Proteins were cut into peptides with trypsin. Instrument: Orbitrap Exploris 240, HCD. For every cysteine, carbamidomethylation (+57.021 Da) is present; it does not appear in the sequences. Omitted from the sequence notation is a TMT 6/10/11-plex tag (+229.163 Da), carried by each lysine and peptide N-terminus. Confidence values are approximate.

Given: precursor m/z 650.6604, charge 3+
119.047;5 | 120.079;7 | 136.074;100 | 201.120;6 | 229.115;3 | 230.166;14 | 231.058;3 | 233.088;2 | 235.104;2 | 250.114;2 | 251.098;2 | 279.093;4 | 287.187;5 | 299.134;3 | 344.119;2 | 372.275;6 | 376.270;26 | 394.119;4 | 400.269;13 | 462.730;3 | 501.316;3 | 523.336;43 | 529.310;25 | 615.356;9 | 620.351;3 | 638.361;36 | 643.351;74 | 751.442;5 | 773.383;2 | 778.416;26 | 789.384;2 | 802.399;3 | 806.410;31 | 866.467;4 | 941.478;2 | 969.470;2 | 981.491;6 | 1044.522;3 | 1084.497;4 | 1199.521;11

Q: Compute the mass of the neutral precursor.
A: Using (m/z − 1.00728) × 3, the mass is 1948.959 Da.

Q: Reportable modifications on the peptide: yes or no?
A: None.

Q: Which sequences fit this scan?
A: GIENYYDDLDFK, 0.99

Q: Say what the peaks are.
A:
Imm-F	120.079
Imm-Y	136.074
internal DL-CO	201.120
internal DL	229.115
tag ion	230.166
internal DD	231.058
internal YD-CO	251.098
internal YD	279.093
b1	287.187
a2	372.275
y1	376.270
internal YDD	394.119
b2	400.269
a3	501.316
y2	523.336
b3	529.310
a4	615.356
y3-H2O	620.351
y3	638.361
b4	643.351
y4	751.442
a5	778.416
b5-NH3	789.384
b5	806.410
y5	866.467
a6	941.478
b6	969.470
y6	981.491
b7	1084.497
b8	1199.521

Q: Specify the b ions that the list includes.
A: b1, b2, b3, b4, b5, b6, b7 and b8.

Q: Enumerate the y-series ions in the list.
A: y1, y2, y3, y4, y5 and y6.

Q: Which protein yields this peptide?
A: Tetraspanin-15 (Tspan15, F7BWT7), residues 131 to 142.

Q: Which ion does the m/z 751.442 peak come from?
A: m/z 751.442 is identified as y4, representing the last 4 residues (LDFK), charge 1+.